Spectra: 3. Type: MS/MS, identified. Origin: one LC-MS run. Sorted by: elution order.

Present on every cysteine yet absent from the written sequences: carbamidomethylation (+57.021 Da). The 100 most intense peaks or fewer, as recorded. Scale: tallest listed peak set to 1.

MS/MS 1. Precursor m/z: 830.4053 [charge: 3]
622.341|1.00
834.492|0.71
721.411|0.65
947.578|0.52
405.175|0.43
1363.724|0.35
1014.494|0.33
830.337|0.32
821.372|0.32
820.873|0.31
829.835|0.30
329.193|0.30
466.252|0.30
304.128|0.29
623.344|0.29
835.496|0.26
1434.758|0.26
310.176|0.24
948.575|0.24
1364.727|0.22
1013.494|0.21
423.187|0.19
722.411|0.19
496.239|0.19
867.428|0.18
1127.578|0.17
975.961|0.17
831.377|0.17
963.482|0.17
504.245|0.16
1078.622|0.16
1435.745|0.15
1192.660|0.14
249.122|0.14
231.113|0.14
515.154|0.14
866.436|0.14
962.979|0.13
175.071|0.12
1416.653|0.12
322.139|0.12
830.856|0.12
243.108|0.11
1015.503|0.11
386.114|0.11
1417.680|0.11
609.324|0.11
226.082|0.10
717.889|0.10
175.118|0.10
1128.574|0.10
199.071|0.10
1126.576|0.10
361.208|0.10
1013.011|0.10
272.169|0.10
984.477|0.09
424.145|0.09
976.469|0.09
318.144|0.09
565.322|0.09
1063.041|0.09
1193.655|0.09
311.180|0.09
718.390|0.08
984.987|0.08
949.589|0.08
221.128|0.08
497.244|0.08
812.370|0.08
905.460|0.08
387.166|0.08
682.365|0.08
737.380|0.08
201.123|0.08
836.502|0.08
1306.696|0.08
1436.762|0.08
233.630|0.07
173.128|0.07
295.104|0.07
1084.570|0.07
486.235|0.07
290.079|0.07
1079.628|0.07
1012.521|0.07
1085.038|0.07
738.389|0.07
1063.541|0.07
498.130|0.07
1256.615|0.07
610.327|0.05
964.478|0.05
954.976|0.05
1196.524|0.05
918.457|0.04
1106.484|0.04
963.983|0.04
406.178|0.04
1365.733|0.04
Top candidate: SSFTVDCSK(carb)AGNNMLLVGVHGPR
Reliability: 98%
Peak assignments: 173.128: internal-TV-CO, 175.071: b_2, 175.118: y_1, 201.123: internal-TV, 221.128: internal-FT-CO, 231.113: internal-FT-H2O, 233.630: y_4^2, 243.108: internal-AGN, 249.122: internal-FT, 272.169: y_2, 304.128: b_3-H2O, 311.180: y_3-H2O, 322.139: b_3, 329.193: y_3, 361.208: y_7^2, 405.175: b_4-H2O, 406.178: b_4-H2O 13C, 423.187: b_4, 466.252: y_4, 504.245: b_5-H2O, 565.322: y_5, 622.341: y_6, 623.344: y_6 13C, 682.365: y_13^2, 717.889: y_14^2, 718.390: y_14^2 13C, 721.411: y_7, 722.411: y_7 13C, 834.492: y_8, 835.496: y_8 13C, 836.502: y_8 13C2, 918.457: y_17-NH3^2, 947.578: y_9, 948.575: y_9 13C, 975.961: y_18-NH3^2, 976.469: y_18-NH3^2 13C, 984.477: y_18^2, 984.987: y_18^2 13C, 1078.622: y_10, 1079.628: y_10 13C, 1192.660: y_11, 1193.655: y_11 13C, 1306.696: y_12, 1363.724: y_13, 1364.727: y_13 13C, 1365.733: y_13 13C2, 1434.758: y_14

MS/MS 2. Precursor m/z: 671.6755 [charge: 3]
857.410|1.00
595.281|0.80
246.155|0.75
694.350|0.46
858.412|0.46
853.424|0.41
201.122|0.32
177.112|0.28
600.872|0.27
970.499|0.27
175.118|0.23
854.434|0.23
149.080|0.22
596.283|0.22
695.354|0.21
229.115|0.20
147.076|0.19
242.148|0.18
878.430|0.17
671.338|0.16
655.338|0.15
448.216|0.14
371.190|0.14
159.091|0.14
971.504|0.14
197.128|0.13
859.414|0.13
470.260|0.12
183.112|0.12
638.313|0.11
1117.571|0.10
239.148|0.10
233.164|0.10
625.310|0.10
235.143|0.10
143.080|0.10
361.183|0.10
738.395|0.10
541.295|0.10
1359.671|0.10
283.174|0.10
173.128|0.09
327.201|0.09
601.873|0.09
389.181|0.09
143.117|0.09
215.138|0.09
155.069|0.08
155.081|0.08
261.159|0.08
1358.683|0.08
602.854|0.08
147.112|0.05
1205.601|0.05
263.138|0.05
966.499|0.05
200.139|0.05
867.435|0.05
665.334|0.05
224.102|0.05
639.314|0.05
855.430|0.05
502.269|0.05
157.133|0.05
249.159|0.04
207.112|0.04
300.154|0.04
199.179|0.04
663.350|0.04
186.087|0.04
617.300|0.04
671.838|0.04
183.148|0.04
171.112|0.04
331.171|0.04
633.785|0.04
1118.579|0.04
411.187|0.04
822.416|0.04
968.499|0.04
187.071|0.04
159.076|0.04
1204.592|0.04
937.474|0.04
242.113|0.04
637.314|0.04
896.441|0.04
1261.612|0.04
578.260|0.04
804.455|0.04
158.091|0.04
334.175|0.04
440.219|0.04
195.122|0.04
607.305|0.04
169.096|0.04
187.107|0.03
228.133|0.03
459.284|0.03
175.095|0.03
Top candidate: AAVEVANPGSFIYVFSDAR
Reliability: 99%
Peak assignments: 143.080: b_2, 143.117: internal-AV-CO, 155.081: internal-PG, 158.091: y_1-NH3, 159.076: internal-DA-CO, 171.112: internal-AV, 175.118: y_1, 186.087: internal-AN, 187.071: internal-DA, 201.122: internal-VE-CO, 224.102: internal-PGS-H2O, 229.115: internal-VE, 233.164: internal-FI-CO, 235.143: internal-YV-CO, 242.113: internal-PGS, 242.148: b_3, 246.155: y_2, 261.159: internal-FI, 263.138: internal-YV, 300.154: internal-AVE, 334.175: internal-VFS, 361.183: y_3, 371.190: b_4, 389.181: internal-PGSF, 448.216: y_4, 470.260: b_5, 541.295: b_6, 578.260: y_5-NH3, 595.281: y_5, 596.283: y_5 13C, 638.313: b_7-NH3, 639.314: b_7-NH3 13C, 655.338: b_7, 694.350: y_6, 695.354: y_6 13C, 857.410: y_7, 858.412: y_7 13C, 859.414: y_7 13C2, 878.430: b_10-H2O, 896.441: b_10, 970.499: y_8, 971.504: y_8 13C, 1117.571: y_9, 1118.579: y_9 13C, 1204.592: y_10, 1205.601: y_10 13C, 1261.612: y_11, 1358.683: y_12

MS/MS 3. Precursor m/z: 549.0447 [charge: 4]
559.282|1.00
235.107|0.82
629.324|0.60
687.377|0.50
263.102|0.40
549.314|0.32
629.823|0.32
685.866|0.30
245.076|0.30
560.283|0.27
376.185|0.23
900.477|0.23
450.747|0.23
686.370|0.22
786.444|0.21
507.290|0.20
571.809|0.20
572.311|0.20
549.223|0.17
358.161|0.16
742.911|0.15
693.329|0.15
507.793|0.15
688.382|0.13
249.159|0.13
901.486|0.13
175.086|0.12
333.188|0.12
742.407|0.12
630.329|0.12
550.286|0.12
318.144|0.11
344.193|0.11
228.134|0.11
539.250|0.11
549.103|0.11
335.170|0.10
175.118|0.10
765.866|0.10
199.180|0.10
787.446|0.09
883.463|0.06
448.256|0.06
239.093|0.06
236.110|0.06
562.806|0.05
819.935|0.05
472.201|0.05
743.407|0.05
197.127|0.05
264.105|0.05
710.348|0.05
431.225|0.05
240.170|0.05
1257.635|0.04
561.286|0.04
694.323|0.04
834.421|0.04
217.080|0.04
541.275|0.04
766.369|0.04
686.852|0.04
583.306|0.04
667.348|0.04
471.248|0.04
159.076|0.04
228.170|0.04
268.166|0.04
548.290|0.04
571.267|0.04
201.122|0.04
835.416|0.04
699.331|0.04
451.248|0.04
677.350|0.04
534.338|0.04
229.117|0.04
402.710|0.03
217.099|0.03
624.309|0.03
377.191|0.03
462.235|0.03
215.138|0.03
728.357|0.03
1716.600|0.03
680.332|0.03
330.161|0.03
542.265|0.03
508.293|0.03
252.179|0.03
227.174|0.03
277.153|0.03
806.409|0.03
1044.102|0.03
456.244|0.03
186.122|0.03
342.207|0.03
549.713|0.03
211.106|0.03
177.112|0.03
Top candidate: DFLYK(carb)IIDELNVKPEGTR
Reliability: 95%
Peak assignments: 159.076: internal-GT, 175.118: y_1, 199.180: internal-II-CO, 201.122: internal-ID-CO, 217.080: internal-DE-CO, 227.174: internal-II, 228.134: internal-LN, 228.170: internal-VK, 229.117: internal-ID, 235.107: a_2, 236.110: a_2 13C, 245.076: internal-DE, 249.159: internal-LY-CO, 263.102: b_2, 264.105: b_2 13C, 277.153: internal-LY, 333.188: y_3, 335.170: internal-YK(carb), 344.193: y_6^2, 358.161: internal-IDE, 376.185: b_3, 377.191: b_3 13C, 448.256: internal-LYK(carb), 450.747: y_8^2, 451.248: y_8^2 13C, 456.244: internal-ELNV, 472.201: internal-DELN, 507.290: y_9^2, 507.793: y_9^2 13C, 508.293: y_9^2 13C2, 539.250: b_4, 541.275: y_5-H2O, 559.282: y_5, 560.283: y_5 13C, 561.286: y_5 13C2, 562.806: y_10-H2O^2, 571.809: y_10^2, 572.311: y_10^2 13C, 629.324: y_11^2, 629.823: y_11^2 13C, 630.329: y_11^2 13C2, 677.350: y_12-NH3^2, 685.866: y_12^2, 686.370: y_12^2 13C, 687.377: y_6, 688.382: y_6 13C, 693.329: b_5-NH3, 710.348: b_5, 742.407: y_13^2, 742.911: y_13^2 13C, 743.407: y_13^2 13C2, 786.444: y_7, 787.446: y_7 13C, 806.409: b_6-NH3, 883.463: y_8-NH3, 900.477: y_8, 901.486: y_8 13C, 1257.635: y_11

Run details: Origin (species): Homo sapiens. Recorded for this sample: material: saphenous vein tissue; clinical group: normal saphenous vein; extract: 4 M guanidine hydrochloride extract. The protein sample was treated with trypsin for digestion. The method of fragmentation was HCD.